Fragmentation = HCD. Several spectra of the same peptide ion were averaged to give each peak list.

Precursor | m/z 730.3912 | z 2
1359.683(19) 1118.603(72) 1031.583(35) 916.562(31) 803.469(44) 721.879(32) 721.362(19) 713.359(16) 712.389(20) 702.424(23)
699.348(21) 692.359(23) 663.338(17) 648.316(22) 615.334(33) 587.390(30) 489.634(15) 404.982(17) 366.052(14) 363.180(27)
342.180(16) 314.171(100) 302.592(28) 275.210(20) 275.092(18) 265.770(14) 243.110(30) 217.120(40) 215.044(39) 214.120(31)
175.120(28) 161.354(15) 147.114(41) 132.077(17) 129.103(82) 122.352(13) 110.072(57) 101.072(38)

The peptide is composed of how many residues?
Length: 13 residues.

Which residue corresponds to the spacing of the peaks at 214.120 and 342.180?
The observed gap, 128.060, agrees with the residue mass of glutamine (Q), 128.059.

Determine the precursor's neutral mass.
Evaluating 2 × (m/z − 1.00728) gives 1458.768 Da.

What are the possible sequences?
VNQSDITN[Deamidated]AQIKK (high, 85%); or VNQSDITNAQ[Deamidated]IKK (very low, 15%)
Positional isomers that this scan does not fully resolve.

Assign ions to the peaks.
147.114 [y1], 275.210 [y2], 587.390 [y5], 702.424 [y6], 803.469 [y7], 916.562 [y8], 1031.583 [y9], 1118.603 [y10], 214.120 [b2], 342.180 [b3], 129.103 [y1-H2O], 615.334 [y11-NH3(2+)], 721.879 [prec-NH3(2+)], 243.110 [int NQ], 101.072 [imm(Q)]

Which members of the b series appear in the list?
b2 and b3.

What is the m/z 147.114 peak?
The ion y1 gives the peak at m/z 147.114; it corresponds to the last residue (K), charge 1+.

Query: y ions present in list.
y1, y2, y5, y6, y7, y8, y9 and y10.